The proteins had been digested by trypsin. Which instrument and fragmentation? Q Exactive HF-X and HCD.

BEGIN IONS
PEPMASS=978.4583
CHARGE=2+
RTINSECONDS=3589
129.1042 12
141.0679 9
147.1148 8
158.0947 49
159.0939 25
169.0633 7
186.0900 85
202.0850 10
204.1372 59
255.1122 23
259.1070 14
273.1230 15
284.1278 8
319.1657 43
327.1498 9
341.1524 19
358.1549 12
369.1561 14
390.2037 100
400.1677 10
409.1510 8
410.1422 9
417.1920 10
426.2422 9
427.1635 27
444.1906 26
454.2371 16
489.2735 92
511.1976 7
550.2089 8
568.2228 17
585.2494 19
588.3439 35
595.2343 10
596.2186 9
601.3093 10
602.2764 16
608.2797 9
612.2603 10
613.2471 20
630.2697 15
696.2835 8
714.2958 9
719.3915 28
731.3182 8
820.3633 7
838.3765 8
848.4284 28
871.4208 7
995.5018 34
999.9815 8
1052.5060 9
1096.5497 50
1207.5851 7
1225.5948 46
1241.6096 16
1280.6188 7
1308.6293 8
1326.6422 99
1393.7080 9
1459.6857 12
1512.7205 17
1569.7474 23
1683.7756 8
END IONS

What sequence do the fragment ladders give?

The neutral mass of the precursor (m/z 978.4583, 2+) is 1954.902 Da.

y ladder from the C-terminus, baseline water + proton = 19.018:
y1 147.1148: +128.0970 = K
y2 204.1372: +57.0224 = G
y3 319.1657: +115.0285 = D
y4 390.2037: +71.0380 = A
y5 489.2735: +99.0698 = V
y6 588.3439: +99.0704 = V
y7 719.3915: +131.0476 = M
y8 848.4284: +129.0369 = E
y9 995.5018: +147.0734 = F
y10 1096.5497: +101.0479 = T
y11 1225.5948: +129.0451 = E
y12 1326.6422: +101.0474 = T
y13 1512.7205: +186.0783 = W
y14 1569.7474: +57.0269 = G
Between the last y ion and the whole peptide (MH+): 386.16 = an unassigned stretch

b series read N-terminus first; origin at a proton (1.007):
b2 186.0900: +185.0827 = maybe A + N, or G + Q; order not shown
b3 273.1230: +87.0330 = S
b5 444.1906: +171.0676 = maybe G + N; order not shown
b6 630.2697: +186.0791 = W
b7 731.3182: +101.0485 = T

The complement of y 1569.7474 lies 114.05 from b 273.1230: N

That gives [gap 185.0827]SNGWTETFEMVVADGK; these steps do not settle the rest.

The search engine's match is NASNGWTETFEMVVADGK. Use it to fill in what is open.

185.0827 = NA (calculated 185.080)
Peptide mass: 1954.873 Da (calculated).

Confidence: 99%
Assigned peaks: y1-H2O 129.1042, y1 147.1148, a2 158.0947, imm W 159.0939, b2-NH3 169.0633, b2 186.0900, int. SN 202.0850, y2 204.1372, b3-H2O 255.1122, int. SNG 259.1070, b3 273.1230, y3 319.1657, int. NGW 358.1549, b4-H2O 369.1561, y4 390.2037, b5-NH3 427.1635, b5 444.1906, y5 489.2735, y6 588.3439, a6 602.2764, b6-H2O 612.2603, b6-NH3 613.2471, b6 630.2697, b7-NH3 714.2958, y7 719.3915, b7 731.3182, y8 848.4284, y9 995.5018, y10 1096.5497, y11-H2O 1207.5851, y11 1225.5948, y12-H2O 1308.6293, y12 1326.6422, y13 1512.7205, y14 1569.7474